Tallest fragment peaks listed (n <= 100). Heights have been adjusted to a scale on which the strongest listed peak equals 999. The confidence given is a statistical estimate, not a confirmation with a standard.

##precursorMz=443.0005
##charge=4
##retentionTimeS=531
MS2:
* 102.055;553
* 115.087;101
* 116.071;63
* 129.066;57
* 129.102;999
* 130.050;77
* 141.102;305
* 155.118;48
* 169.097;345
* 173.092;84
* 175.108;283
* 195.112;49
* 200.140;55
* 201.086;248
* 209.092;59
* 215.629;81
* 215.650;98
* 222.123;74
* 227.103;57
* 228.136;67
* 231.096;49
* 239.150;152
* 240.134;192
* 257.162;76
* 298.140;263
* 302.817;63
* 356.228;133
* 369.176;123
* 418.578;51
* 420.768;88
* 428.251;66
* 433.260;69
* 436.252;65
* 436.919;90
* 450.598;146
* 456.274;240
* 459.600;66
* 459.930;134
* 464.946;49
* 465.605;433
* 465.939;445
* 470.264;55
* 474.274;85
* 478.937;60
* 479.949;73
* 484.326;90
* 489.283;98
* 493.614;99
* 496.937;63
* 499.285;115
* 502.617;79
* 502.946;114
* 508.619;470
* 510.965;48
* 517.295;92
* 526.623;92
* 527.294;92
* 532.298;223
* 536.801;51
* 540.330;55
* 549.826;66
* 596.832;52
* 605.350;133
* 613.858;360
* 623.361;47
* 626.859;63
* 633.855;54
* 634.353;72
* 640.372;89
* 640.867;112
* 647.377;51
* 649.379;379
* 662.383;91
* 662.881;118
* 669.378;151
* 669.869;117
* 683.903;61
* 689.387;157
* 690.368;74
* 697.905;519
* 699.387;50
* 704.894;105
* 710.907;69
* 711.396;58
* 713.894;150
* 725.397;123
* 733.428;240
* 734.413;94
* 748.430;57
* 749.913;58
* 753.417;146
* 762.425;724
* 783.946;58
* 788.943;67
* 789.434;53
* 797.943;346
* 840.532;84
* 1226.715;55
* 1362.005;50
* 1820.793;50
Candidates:
1. KQVKKEVKEEPAEAVG - high
Monoisotopic mass: 1767.9731 Da | Share of listed intensity explained: 46% | Cleavages seen: 9 of 15 | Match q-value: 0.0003 | Order not fixed by the main ion series: K1-Q2, K5-V7, K8-E10, V15-G16
Peaks accounted for: y2 +VG (175.11), b2 +KQ (257.16), b3 +V (356.23), b4 +K (484.33), b7 +KEV (840.53), b7++ (420.77), b10 +KEE (1226.72), b10++ (613.86), b11++ +P (662.38), b12++ +A (697.91), b12+++ (465.61), b13++ +E (762.43), b13+++ (508.62), b14++ +A (797.94), b14+++ (532.30), y3-H2O (228.14), b2-H2O (239.15), b2-NH3 (240.13), b9-H2O++ (540.33), b10-NH3++ (605.35), b12-NH3++ (689.39), b13-H2O++ (753.42), b14-H2O++ (788.94), b14-NH3++ (789.43), int. EPA (298.14), int. PAEA (369.18), imm. E (102.06), b12+++ iso1 (465.94), b11++ iso1 (662.88)

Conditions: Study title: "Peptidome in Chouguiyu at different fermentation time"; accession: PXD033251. The biological material was derived from Siniperca chuatsi. Sample details: material: fermented fish (Chouguiyu); treatment: spontaneous fermentation; time: 8 days fermentation; extract: peptide extract (0.01 M HCl, ethanol deproteinised). There was no protease digestion in this experiment. How were the spectra acquired? On Q Exactive HF, using HCD.